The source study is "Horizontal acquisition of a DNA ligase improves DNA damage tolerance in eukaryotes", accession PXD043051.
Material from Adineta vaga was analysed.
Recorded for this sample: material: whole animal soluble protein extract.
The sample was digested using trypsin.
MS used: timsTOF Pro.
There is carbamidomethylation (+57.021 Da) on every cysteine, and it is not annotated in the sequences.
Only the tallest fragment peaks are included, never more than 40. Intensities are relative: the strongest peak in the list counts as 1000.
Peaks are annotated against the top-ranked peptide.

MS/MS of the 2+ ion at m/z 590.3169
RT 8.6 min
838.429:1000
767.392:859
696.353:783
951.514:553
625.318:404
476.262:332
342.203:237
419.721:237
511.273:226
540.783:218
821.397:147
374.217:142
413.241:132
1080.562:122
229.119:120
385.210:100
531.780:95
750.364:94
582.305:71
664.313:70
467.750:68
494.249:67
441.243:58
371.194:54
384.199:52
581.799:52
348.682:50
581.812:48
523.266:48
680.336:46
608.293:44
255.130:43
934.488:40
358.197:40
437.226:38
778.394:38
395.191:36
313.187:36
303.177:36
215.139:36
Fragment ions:
229.119 → b2
303.177 → y2
342.203 → b3
348.682 → y6++
374.217 → y3
384.199 → y7++
385.210 → EIAA internal
413.241 → b4
419.721 → y8++
467.750 → y9-NH3++
476.262 → y9++
494.249 → y4-NH3
511.273 → y4
531.780 → y10-H2O++
540.783 → y10++
581.799 → prec-NH3++
582.305 → prec-NH3++ 13C
608.293 → y5-NH3
625.318 → y5
696.353 → y6
750.364 → y7-NH3
767.392 → y7
821.397 → y8-NH3
838.429 → y8
934.488 → y9-NH3
951.514 → y9
1080.562 → y10
Best hit: VEIAAANHAQR
Match probability: 0.99
Modified residues: none | Monoisotopic mass: 1178.6156 Da | Precursor mass error: +3.1 ppm | Bonds covered: 9 of 10 | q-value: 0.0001 | Measured neutral mass: 1178.619 Da | Order not fixed by the main ion series: Q10-R11